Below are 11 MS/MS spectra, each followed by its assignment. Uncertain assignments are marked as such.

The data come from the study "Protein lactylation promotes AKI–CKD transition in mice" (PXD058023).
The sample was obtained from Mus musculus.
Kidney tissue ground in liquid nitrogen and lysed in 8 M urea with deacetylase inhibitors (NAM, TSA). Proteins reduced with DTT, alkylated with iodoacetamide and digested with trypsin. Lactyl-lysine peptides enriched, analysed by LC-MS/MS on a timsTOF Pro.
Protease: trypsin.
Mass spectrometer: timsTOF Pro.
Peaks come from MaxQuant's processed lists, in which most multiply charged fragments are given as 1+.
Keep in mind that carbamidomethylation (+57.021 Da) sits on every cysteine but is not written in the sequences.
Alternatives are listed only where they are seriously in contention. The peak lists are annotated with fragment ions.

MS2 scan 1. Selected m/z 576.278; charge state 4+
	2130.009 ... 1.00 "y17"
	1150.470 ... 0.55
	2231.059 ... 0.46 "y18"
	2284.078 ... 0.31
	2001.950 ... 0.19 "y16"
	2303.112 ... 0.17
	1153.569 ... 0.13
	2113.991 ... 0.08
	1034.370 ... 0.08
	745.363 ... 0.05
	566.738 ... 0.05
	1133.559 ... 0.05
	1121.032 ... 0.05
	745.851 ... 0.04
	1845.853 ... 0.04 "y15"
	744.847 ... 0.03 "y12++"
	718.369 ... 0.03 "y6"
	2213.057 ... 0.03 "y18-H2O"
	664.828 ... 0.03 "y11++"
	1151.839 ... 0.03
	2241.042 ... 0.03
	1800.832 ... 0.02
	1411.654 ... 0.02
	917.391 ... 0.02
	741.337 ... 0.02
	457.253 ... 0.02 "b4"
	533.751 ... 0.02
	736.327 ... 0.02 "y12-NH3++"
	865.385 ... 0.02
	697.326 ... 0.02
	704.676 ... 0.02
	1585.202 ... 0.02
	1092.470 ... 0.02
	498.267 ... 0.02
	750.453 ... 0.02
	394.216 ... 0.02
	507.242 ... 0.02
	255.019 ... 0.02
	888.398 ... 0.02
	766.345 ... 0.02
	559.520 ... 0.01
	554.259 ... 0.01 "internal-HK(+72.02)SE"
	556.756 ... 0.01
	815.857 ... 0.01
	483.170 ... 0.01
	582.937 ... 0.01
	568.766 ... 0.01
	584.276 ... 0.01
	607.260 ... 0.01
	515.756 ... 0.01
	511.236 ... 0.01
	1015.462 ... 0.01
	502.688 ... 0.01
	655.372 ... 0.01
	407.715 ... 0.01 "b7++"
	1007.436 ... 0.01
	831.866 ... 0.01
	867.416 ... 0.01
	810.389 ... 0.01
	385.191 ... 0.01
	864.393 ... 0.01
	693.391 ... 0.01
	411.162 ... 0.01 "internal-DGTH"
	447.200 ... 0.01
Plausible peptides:
* ATQRPPYCDGTHK(+72.02)SEQVQK - 30%
* none of these - 70%

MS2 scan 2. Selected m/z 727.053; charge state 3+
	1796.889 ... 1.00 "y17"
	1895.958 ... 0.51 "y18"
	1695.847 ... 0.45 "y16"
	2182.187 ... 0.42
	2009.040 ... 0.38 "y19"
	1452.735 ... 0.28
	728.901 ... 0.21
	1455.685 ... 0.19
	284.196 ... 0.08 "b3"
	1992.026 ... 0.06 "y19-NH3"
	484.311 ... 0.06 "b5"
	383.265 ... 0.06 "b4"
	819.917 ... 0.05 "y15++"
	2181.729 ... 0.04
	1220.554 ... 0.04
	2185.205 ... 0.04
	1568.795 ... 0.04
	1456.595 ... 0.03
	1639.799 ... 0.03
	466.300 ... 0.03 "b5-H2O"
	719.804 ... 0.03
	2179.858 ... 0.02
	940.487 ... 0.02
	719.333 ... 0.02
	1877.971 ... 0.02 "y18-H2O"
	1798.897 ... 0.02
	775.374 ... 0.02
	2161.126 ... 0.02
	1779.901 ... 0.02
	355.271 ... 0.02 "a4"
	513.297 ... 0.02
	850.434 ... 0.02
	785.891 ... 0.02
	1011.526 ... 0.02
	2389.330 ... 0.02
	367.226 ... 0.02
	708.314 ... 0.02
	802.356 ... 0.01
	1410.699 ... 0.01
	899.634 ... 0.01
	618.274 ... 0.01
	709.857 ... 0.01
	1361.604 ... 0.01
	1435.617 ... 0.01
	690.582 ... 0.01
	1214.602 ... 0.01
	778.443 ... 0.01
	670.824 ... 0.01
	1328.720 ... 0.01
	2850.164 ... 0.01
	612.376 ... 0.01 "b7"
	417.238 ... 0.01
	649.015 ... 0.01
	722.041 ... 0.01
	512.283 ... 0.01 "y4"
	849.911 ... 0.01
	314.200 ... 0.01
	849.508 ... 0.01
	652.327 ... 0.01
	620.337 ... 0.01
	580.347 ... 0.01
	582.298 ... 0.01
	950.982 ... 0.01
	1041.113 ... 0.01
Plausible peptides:
* AVLVTGADSGFGHGLAK(+86.04)HLDK - 30%
* none of these - 70%

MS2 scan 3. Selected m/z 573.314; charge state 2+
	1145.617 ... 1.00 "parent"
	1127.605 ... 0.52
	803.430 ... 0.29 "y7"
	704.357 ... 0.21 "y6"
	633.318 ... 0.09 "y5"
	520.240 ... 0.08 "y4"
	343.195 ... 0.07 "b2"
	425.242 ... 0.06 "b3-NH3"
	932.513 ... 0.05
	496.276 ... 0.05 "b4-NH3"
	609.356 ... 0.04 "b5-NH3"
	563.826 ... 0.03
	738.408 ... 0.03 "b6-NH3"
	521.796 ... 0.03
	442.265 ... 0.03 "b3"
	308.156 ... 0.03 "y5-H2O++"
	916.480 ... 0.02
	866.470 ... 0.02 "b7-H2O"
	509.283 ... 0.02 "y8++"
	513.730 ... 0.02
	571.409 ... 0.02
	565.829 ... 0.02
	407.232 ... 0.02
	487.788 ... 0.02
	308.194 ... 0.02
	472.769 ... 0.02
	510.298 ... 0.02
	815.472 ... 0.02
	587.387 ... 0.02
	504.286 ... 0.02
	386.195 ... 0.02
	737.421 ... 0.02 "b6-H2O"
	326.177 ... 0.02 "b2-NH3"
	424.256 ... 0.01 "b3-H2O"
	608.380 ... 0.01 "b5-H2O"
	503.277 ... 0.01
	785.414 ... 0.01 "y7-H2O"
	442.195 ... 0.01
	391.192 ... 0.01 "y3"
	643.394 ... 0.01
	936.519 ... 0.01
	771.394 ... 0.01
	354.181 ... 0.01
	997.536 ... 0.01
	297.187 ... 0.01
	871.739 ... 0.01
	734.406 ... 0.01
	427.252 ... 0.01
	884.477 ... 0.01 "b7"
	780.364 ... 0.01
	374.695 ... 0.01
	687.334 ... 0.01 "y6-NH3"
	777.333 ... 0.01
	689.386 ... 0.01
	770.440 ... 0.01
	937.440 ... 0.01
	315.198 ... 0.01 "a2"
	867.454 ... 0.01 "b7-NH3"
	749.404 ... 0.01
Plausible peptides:
* QK(+86.04)VALEESR - 90%
Backbone bonds with an ion: 7 of 8

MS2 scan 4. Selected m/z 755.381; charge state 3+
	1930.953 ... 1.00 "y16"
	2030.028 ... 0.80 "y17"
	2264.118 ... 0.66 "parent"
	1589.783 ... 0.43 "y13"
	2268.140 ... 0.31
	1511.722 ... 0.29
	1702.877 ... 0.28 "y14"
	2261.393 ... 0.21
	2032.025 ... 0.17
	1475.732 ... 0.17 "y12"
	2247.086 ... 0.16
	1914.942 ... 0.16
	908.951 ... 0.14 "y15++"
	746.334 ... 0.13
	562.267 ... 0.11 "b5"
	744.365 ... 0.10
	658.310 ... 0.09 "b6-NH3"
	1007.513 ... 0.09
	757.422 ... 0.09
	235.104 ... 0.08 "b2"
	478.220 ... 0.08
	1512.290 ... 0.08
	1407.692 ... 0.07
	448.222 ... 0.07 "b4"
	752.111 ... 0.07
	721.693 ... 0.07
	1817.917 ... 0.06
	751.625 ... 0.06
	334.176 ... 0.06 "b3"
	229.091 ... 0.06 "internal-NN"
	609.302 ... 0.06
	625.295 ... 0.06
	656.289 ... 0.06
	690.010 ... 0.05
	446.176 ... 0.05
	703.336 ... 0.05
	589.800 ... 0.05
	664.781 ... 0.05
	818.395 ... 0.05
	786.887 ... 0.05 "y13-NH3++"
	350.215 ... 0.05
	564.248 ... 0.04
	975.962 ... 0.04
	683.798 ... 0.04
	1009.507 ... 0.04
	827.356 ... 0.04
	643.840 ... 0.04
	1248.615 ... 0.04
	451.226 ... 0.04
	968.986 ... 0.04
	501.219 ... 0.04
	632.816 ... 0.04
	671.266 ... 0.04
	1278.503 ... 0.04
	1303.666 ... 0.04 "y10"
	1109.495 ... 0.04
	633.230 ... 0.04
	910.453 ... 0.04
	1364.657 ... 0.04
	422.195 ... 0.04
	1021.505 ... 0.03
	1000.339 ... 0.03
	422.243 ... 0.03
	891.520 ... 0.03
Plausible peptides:
* AYVNNLNATEEK(+86.04)YHEALAK - 35%
* none of these - 65%

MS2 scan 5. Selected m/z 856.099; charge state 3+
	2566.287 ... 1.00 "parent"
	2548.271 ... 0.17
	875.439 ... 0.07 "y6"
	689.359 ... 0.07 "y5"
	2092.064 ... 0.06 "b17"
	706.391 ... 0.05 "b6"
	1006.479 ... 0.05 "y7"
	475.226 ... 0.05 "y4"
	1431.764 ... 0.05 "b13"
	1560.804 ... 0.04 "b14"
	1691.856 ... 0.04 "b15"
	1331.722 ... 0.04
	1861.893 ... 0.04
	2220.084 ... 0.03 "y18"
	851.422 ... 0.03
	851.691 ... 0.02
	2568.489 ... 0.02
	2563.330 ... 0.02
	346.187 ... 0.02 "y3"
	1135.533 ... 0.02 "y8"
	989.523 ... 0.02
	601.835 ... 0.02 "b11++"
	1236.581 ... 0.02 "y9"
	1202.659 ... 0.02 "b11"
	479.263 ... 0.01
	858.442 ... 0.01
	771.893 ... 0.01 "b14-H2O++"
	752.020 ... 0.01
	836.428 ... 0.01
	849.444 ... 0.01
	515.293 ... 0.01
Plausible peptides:
* FAKPVYPGQTLQTEMWK(+86.04)EGNR - 90%
Backbone bonds with an ion: 10 of 20

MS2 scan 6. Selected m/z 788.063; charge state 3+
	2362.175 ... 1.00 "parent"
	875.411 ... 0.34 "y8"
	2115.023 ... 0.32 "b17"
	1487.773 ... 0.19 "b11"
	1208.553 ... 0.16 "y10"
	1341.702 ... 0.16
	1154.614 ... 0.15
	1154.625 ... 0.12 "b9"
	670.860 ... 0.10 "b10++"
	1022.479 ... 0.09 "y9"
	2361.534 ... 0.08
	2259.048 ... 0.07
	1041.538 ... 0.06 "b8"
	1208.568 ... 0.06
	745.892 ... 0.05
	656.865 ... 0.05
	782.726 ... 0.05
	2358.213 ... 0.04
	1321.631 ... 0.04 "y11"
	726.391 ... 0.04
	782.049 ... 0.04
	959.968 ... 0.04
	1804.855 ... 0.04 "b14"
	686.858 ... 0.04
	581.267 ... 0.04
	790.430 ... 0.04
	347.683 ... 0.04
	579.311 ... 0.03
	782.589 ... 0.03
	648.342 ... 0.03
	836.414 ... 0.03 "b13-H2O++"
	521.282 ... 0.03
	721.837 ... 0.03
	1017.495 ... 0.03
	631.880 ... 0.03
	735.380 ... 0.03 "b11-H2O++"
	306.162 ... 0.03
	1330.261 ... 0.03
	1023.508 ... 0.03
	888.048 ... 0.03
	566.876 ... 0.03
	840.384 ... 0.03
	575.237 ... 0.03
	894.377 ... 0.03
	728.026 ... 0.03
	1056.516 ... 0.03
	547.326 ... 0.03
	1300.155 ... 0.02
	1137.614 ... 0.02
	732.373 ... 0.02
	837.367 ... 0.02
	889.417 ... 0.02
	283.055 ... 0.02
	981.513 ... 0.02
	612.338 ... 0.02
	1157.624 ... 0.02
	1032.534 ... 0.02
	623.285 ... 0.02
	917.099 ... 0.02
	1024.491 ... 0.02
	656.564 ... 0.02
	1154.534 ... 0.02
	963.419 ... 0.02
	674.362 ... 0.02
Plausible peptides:
* M(+15.99)RPPLSK(+86.04)ELWFSDDPNVTK - 40%
* none of these - 60%

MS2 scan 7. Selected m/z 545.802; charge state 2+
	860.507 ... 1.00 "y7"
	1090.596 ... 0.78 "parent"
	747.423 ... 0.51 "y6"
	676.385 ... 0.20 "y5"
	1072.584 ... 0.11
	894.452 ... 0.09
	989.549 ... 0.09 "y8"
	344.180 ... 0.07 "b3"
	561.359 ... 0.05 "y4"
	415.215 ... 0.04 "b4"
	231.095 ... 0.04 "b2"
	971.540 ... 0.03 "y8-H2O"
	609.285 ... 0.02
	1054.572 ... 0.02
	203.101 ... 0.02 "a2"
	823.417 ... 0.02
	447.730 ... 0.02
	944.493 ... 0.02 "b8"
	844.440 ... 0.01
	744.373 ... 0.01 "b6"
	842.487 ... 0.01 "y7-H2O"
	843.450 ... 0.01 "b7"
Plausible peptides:
* TELADK(+86.04)VTK - 90%
Backbone bonds with an ion: 8 of 8

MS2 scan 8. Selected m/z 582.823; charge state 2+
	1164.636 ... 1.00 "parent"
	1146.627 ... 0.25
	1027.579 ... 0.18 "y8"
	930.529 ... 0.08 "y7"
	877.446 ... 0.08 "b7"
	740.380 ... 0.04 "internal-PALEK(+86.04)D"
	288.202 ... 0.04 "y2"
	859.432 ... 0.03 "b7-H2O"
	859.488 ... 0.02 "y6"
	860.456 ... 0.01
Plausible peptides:
* HPALEK(+86.04)DIR - 85%
* none of these - 15%
Backbone bonds with an ion: 4 of 8

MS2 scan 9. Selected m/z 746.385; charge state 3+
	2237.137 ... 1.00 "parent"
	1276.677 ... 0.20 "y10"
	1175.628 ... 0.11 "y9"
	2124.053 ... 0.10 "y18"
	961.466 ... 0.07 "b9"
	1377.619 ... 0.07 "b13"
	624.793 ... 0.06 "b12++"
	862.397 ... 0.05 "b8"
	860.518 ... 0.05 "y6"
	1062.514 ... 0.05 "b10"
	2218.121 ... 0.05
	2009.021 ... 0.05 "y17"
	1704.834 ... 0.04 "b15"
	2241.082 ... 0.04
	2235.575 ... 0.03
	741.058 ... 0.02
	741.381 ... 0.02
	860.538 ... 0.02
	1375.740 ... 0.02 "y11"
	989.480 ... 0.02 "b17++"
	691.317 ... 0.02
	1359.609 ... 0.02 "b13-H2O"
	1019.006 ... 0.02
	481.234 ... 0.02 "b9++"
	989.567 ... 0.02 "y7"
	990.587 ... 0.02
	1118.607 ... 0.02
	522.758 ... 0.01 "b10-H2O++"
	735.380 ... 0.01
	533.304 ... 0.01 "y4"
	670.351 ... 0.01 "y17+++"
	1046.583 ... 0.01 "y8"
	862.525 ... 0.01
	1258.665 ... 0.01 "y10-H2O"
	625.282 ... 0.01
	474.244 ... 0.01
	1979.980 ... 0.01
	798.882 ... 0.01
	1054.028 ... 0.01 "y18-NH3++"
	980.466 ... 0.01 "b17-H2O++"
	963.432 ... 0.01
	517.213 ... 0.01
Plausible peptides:
* IDADKDGFVTEGELK(+86.04)SWIK - 90%
Backbone bonds with an ion: 10 of 18

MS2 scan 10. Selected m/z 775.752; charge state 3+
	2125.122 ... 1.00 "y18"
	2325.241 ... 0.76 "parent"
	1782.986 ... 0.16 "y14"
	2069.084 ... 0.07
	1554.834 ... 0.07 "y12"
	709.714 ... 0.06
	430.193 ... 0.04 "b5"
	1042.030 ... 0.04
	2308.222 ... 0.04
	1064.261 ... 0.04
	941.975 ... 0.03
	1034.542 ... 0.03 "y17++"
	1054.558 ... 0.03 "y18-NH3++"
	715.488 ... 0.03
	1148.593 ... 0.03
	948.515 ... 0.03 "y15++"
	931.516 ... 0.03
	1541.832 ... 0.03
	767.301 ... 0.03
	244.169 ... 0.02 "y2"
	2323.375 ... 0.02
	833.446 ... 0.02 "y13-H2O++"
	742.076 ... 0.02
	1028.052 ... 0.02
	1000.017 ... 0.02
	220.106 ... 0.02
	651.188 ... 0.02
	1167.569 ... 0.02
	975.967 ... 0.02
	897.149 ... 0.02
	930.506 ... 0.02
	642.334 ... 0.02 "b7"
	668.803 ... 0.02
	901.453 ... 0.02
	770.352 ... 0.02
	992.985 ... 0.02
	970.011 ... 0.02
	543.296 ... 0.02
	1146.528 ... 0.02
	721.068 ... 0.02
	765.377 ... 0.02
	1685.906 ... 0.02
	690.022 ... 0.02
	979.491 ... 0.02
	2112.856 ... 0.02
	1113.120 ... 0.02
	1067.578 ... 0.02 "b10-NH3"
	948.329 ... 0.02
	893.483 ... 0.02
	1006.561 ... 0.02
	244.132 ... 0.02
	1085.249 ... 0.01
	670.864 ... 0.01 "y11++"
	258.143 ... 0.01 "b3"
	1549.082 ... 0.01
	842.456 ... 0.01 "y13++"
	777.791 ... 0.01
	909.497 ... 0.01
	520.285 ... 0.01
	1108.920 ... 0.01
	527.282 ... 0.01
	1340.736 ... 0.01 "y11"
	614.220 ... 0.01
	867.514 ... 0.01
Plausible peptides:
* TVGGDLVEK(+86.04)VDLIDKFEHPK - 40%
* none of these - 60%

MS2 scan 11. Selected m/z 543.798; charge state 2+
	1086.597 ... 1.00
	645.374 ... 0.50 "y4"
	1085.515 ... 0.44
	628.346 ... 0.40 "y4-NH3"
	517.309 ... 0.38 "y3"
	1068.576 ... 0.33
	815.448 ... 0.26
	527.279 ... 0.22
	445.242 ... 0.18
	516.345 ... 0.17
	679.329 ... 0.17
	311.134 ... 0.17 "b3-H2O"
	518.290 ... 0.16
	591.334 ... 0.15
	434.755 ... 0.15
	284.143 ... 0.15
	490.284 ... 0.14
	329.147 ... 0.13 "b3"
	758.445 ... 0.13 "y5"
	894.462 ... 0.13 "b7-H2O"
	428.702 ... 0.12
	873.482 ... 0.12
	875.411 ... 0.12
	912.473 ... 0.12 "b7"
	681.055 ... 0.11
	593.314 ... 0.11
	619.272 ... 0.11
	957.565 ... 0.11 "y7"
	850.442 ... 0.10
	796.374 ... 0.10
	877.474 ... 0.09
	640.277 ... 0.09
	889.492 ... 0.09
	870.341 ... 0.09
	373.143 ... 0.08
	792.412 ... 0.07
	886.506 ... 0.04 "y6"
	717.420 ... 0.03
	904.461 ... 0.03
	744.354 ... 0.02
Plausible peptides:
* EAQLQQK(+86.04)R - 90%
Backbone bonds with an ion: 6 of 7